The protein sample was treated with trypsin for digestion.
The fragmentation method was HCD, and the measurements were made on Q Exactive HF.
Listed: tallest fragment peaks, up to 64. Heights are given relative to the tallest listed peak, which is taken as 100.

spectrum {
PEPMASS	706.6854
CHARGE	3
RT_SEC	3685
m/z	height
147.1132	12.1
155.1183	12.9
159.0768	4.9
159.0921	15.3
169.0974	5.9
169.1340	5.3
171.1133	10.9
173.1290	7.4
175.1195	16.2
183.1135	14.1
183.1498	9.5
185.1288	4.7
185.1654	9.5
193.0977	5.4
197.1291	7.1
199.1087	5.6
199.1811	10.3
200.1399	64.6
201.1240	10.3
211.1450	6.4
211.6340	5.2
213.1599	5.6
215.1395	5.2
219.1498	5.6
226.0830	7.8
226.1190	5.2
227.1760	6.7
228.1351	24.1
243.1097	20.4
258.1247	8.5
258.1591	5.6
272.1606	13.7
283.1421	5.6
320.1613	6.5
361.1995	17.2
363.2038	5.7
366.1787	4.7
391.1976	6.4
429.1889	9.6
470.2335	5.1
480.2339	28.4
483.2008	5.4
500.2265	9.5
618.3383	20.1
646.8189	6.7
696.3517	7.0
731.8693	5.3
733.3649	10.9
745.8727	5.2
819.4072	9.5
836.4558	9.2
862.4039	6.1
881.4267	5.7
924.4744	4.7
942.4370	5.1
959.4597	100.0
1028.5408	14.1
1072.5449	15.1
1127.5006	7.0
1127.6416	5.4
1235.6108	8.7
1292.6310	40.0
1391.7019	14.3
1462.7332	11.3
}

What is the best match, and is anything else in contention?
NINQWAVGYIPEDKEWR (0.99)

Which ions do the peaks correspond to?
y7 (959.4597), a2 (200.1399), y10 (1292.6310), y7^2+ (480.2339), b2 (228.1351), int. NQ (243.1097), y4 (618.3383), y2 (361.1995), y1 (175.1195), W immonium (159.0921), y8 (1072.5449), y11 (1391.7019), y12 (1462.7332), int. AV (171.1133), y5 (733.3649), int. NQW (429.1889), int. IP-CO (183.1498), int. NQWA (500.2265), y9 (1235.6108), int. WA (258.1247), y11^2+ (696.3517), y10^2+ (646.8189), int. VGY (320.1613), int. AVGY (391.1976), int. IP (211.1450), y6 (862.4039), y12^2+ (731.8693), b4 (470.2335), y7-NH3 (942.4370)

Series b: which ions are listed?
b2 and b4.

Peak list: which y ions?
y1, y2, y4, y5, y6, y7, y8, y9, y10, y11 and y12.

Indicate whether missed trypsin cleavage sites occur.
Missed cleavage count: 1; located after K14.

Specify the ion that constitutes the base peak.
m/z 959.4597 is identified as y7, representing the last 7 residues (PEDKEWR), charge 1+.